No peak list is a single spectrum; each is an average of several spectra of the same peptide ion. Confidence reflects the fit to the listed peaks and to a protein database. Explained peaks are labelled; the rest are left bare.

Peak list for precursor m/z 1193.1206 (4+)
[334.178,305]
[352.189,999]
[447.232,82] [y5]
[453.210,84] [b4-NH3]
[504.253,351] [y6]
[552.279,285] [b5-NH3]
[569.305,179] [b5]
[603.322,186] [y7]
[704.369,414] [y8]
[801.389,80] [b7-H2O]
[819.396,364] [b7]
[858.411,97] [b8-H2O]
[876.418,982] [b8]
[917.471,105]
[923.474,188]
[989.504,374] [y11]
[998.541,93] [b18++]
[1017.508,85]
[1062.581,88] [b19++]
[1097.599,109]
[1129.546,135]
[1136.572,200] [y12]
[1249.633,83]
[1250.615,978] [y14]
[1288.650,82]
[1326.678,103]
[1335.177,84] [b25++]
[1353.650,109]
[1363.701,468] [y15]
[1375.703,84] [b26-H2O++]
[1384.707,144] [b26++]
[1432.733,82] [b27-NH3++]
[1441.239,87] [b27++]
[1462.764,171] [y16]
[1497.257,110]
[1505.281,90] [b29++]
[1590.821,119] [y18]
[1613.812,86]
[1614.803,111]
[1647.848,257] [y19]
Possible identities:
1. QVQNVSYGTIVNVRPVQIQGGDDSNVIGAIGGAVLGGFLGN[Deamidated]TVGGGTGR (90%)
Modifications: deamidation on N41 | Molecular formula: C205H334N62O69 | Calculated mass: 4768.4533 Da | Intensity explained: 71% | Bonds covered: 20 of 48 | Protein's organism: Escherichia coli | Residues whose order the peaks leave open: Q1-V5, S6-Y7, T9-I18, G20-N25, G28-A29, G32-A33, L39-N41, G45-R49

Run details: The sample under study is from Escherichia coli. Method used for fragmentation: HCD.